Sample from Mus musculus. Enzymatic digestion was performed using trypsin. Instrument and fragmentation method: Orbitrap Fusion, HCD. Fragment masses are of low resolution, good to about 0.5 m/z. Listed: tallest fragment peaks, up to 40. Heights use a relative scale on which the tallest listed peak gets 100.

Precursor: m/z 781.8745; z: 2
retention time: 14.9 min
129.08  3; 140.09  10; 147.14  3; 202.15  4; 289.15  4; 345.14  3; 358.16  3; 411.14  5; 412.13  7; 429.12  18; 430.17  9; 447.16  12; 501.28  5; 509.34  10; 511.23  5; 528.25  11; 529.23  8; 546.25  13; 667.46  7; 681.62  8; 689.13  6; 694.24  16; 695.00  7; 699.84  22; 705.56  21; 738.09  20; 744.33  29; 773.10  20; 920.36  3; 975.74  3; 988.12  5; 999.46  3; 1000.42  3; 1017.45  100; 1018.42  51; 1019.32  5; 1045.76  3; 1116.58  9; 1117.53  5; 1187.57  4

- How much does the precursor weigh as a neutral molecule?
  1561.734 Da, the result of (m/z minus 1.00728) times 2.

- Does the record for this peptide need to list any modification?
  No modifications to list.

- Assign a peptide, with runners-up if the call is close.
  SNSSAVPSDSQAREK
Match probability: 99%

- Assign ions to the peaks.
  y1 147.14, y8 920.36, y9 1017.45, y9++ 509.34, y10 1116.58, y11 1187.57, y13++ 681.62, b2 202.15, b3 289.15, b5 447.16, b6 546.25, y1-H2O 129.08, y9-H2O 999.46, y9-NH3 1000.42, b4-H2O 358.16, b5-H2O 429.12, b6-H2O 528.25, precursor-H2O++ 773.10, y9 13C 1018.42, y10 13C 1117.53

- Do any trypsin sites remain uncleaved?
  missed=1; after R13.